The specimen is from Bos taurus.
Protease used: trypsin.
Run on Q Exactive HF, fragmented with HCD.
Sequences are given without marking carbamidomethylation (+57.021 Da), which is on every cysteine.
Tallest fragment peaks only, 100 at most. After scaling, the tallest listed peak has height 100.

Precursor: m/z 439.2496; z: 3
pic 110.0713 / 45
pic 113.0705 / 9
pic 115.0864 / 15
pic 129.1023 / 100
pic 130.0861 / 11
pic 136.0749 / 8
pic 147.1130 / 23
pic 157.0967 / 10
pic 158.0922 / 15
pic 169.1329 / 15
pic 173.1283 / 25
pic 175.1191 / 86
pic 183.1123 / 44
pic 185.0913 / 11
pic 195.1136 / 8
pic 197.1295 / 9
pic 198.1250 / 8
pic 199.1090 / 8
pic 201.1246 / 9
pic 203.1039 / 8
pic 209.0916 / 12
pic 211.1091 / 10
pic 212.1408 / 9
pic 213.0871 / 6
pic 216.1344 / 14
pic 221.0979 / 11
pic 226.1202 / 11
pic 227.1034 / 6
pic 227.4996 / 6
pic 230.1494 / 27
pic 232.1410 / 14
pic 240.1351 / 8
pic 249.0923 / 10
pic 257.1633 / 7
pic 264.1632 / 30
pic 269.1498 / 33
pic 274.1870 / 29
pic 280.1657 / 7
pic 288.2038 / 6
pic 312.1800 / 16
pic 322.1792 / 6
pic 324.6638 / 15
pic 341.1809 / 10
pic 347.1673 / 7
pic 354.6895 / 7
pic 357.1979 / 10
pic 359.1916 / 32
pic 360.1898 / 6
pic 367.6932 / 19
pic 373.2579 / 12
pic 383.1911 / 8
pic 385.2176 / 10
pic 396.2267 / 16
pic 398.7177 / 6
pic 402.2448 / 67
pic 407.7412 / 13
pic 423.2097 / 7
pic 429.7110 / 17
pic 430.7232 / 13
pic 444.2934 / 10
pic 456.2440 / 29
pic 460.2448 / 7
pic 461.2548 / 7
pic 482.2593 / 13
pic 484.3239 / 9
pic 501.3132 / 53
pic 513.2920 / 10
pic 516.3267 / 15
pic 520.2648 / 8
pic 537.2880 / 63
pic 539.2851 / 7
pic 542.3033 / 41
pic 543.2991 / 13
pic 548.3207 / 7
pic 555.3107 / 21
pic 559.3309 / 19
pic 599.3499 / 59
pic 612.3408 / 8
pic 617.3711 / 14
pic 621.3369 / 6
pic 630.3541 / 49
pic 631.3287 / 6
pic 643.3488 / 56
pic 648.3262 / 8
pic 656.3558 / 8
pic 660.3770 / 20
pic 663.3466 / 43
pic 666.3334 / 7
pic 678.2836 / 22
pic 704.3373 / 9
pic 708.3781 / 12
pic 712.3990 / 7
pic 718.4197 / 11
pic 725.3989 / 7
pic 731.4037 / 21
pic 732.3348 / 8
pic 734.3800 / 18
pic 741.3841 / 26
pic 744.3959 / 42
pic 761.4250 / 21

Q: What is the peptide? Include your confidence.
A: TKEPVTTR[Deamidated]QVR
Probability: 90%

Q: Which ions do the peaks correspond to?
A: 175.1191 (y_1+), 274.1870 (y_2+), 402.2448 (y_3+), 559.3309 (y_4+), 280.1657 (y_4++), 660.3770 (y_5+), 761.4250 (y_6+), 230.1494 (b_2+), 359.1916 (b_3+), 456.2440 (b_4+), 555.3107 (b_5+), 656.3558 (b_6+), 158.0922 (y_1-NH3+), 257.1633 (y_2-NH3+), 385.2176 (y_3-NH3+), 542.3033 (y_4-NH3+), 643.3488 (y_5-NH3+), 322.1792 (y_5-NH3++), 744.3959 (y_6-NH3+), 212.1408 (b_2-H2O+), 341.1809 (b_3-H2O+), 360.1898 (int TTR[Deamidated])

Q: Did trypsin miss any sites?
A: Count: 1. Location: after K2.

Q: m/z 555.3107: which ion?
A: The annotation at m/z 555.3107 is b_5+, which stands for the first 5 residues (TKEPV), charge 1+.

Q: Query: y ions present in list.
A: y1, y2, y3, y4, y5 and y6.